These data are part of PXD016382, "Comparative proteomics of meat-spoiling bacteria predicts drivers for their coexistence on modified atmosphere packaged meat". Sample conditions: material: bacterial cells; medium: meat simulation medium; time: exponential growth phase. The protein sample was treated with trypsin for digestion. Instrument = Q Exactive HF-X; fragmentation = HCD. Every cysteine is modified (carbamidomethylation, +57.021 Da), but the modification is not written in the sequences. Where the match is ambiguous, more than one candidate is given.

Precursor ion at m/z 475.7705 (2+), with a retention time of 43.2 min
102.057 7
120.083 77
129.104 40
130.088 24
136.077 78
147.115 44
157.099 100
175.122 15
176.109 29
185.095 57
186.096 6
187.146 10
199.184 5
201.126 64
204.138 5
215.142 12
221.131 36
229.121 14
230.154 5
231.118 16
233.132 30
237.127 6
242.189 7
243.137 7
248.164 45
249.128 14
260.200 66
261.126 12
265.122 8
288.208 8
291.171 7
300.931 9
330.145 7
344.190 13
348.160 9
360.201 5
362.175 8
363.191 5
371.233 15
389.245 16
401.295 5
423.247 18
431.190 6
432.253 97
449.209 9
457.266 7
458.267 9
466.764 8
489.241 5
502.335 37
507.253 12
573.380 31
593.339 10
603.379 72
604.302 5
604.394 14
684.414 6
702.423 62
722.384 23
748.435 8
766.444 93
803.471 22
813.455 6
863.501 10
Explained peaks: 102.06 = immonium E; 129.10 = y1-H2O; 130.09 = y1-NH3; 136.08 = immonium Y; 147.12 = y1; 157.10 = a2; 185.10 = b2; 186.10 = b2 isotope; 187.15 = internal TI-CO; 215.14 = internal TI; 233.13 = internal PY-CO; 237.13 = internal YT-CO; 242.19 = y2-H2O; 243.14 = internal IE; 260.20 = y2; 261.13 = internal PY; 265.12 = internal YT; 348.16 = b3; 362.18 = internal PYT; 371.23 = y3-H2O; 389.25 = y3; 423.25 = y7-H2O++; 432.25 = y7++; 449.21 = b4; 466.76 = prec-H2O++; 502.34 = y4; 507.25 = internal YTIE; 603.38 = y5; 604.30 = internal PYTIE; 748.44 = y6-H2O; 766.44 = y6; 863.50 = y7
Call: SPYTIELK, probability 99%
Mods: none; Monoisotopic mass: 949.5120 Da; Matched intensity: 61%; Cleavages seen: 7 of 7; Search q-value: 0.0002; From protein: Methionine gamma-lyase family protein (RAK27_06220, A0AAW9K4E8); Protein positions: 5-12; Residues the ladder does not order: none